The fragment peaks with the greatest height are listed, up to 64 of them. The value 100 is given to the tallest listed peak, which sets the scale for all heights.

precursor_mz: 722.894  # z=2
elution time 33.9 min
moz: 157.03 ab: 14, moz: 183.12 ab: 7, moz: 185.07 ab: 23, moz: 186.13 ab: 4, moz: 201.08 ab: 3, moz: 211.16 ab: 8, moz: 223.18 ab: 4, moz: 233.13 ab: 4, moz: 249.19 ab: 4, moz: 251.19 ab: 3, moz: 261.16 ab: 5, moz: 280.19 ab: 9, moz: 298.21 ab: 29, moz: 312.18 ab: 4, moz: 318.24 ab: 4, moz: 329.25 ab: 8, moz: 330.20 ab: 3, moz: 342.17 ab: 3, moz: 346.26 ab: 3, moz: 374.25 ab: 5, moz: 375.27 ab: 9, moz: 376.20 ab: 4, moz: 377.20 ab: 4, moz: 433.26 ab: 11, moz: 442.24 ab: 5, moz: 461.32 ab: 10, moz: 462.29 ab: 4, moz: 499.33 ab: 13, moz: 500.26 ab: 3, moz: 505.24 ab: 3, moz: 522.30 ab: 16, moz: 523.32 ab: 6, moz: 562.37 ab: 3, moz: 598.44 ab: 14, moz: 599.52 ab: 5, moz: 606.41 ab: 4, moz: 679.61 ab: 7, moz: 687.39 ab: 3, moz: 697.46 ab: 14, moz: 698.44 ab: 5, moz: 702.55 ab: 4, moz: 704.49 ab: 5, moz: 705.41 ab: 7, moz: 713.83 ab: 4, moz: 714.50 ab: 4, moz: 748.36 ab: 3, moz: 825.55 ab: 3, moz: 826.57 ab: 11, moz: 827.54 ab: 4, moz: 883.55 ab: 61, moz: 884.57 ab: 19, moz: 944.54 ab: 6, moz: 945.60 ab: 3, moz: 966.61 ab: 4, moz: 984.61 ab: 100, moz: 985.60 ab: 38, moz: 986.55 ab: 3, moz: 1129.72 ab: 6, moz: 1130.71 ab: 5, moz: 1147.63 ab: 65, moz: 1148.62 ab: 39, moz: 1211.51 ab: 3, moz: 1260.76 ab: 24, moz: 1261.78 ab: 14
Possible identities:
1. SPLYTGEVVGIGPR, 0.99
Calculated monoisotopic mass: 1443.7722 Da
Matched intensity: 77%
Order taken from the database: S1-P2, G10-I11, G12-R14
Peak assignments: {"a2 or y1-H2O": 157.03, "b2": 185.07, "b3-H2O": 280.19, "b3": 298.21, "y3-NH3": 312.18, "y3": 329.25, "a4": 433.26, "b4": 461.32, "b4 isotope": 462.29, "y5": 499.33, "y5 isotope": 500.26, "b5": 562.37, "y6": 598.44, "y6 isotope": 599.52, "y7": 697.46, "y7 isotope": 698.44, "b7": 748.36, "y8": 826.57, "y8 isotope": 827.54, "y9": 883.55, "y9 isotope": 884.57, "y10-H2O": 966.61, "y10": 984.61, "y10 isotope": 985.60, "y11-H2O": 1129.72, "y11": 1147.63, "y11 isotope": 1148.62, "y12": 1260.76, "y12 isotope": 1261.78}

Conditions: The sample: organism: enrichment culture (Acetobacterium wieringae and Comamonas sp.); material: cells; medium: H2/bicarbonate minimal medium; treatment: no isoprene; time: 10 days. The proteins were cleaved with trypsin. The peptide ions were fragmented by HCD; the mass spectrometer was Orbitrap Fusion Lumos. Fragment masses are of low resolution, good to about 0.5 m/z.